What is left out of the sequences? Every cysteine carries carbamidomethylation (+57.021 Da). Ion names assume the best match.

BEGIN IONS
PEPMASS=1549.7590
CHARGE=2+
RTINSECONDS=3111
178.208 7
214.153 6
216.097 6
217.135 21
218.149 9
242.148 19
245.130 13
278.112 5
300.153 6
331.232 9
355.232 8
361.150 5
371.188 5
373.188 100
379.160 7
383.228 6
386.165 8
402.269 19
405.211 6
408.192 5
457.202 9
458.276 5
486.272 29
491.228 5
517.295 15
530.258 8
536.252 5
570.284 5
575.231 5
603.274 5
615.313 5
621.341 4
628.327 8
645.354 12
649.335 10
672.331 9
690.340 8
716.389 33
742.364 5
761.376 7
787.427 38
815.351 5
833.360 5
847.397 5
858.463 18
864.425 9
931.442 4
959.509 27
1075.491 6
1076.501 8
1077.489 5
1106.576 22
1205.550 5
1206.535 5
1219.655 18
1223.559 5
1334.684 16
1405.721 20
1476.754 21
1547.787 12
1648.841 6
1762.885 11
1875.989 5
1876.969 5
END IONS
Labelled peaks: 218.149 y2 | 331.232 y3 | 402.269 y4 | 517.295 y5 | 645.354 y6 | 716.389 y7 | 787.427 y8 | 858.463 y9 | 959.509 y10 | 1106.576 y11 | 1219.655 y12 | 1334.684 y13 | 1405.721 y14 | 1476.754 y15 | 1547.787 y16 | 1648.841 y17 | 1762.885 y18 | 245.130 b2 | 373.188 b3 | 486.272 b4 | 649.335 b5 | 864.425 b7 | 1223.559 b10 | 628.327 y6-NH3 | 847.397 b7-NH3 | 1076.501 b9-H2O | 1077.489 b9-NH3 | 1205.550 b10-H2O | 1206.535 b10-NH3 | 217.135 a2 | 458.276 a4 | 621.341 a5 | 214.153 int IQ-CO | 216.097 int NT | 242.148 int IQ | 278.112 int YN | 300.153 int ADL | 355.232 int IQI | 361.150 int YNT-H2O | 371.188 int AADL | 379.160 int YNT | 386.165 int AAQD | 405.211 int QIY
Possible peptides:
1) MIQIYNTTEEINTAAADLFTAAAQDAIAK, very high
PTMs: none | Theoretical neutral mass: 3097.5278 Da | Mass error: -7.9 ppm | Share of listed intensity explained: 83% | Bond coverage: 23 of 28 | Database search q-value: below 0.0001 | Organism: Flavobacterium johnsoniae | Residues whose order the peaks leave open: M1-I2, N6-T7, T8-E10, A28-K29

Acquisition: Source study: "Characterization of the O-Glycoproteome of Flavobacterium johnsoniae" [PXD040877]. The origin of the sample is Flavobacterium johnsoniae UW101. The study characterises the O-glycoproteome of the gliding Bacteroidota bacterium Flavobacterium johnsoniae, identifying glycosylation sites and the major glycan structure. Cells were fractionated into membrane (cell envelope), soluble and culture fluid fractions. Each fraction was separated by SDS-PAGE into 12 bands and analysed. Cells fractionated into membrane, soluble and culture fluid; SDS-PAGE, 12 gel bands excised, in-gel trypsin digestion; label-free LC-MS/MS on Orbitrap Fusion Lumos. The sample: strain: UW101; material: soluble fraction; extract: SDS-PAGE gel bands, trypsin digest. Proteolysis was carried out with trypsin. Instrument of acquisition: Orbitrap Fusion Lumos.